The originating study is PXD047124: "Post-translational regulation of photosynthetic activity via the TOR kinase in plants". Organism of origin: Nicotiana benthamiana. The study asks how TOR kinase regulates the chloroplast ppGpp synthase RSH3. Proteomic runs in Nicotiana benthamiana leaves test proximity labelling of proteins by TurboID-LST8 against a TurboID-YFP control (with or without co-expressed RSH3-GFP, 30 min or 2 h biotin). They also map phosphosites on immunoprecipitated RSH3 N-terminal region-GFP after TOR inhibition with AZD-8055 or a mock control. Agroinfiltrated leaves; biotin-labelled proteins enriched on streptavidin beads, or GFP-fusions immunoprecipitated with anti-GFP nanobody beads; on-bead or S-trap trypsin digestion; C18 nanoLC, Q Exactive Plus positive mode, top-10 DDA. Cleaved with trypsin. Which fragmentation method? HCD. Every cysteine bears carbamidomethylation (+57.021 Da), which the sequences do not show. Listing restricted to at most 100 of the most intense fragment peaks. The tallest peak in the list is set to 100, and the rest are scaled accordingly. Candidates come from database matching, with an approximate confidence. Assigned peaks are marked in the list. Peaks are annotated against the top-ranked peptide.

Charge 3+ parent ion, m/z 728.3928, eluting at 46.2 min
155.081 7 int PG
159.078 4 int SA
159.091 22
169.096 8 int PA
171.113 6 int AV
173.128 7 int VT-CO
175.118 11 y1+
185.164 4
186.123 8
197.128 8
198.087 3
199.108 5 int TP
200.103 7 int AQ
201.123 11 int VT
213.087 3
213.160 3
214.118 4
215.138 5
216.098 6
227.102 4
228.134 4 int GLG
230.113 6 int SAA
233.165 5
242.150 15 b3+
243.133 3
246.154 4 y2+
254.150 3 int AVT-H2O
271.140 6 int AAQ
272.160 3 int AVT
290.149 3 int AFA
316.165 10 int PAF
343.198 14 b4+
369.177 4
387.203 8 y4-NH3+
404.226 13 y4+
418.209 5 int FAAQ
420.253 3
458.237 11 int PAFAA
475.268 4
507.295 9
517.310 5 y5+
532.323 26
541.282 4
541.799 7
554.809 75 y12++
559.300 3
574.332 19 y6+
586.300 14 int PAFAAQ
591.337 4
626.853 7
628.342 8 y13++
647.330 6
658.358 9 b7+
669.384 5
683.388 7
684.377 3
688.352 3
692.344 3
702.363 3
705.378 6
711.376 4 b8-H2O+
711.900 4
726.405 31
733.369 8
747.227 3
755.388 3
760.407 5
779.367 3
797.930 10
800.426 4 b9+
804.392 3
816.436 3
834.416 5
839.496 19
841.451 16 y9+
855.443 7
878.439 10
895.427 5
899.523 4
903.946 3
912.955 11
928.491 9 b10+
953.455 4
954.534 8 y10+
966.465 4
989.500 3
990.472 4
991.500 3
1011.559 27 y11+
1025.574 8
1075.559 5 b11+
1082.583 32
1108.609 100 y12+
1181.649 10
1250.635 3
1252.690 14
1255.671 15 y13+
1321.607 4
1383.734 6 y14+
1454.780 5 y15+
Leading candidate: AAVTPAFAAQFPGLN(-nh3)GLGLSAAR - 0.70 / another sequence or form - 0.30
Neutral mass: 2182.157 Da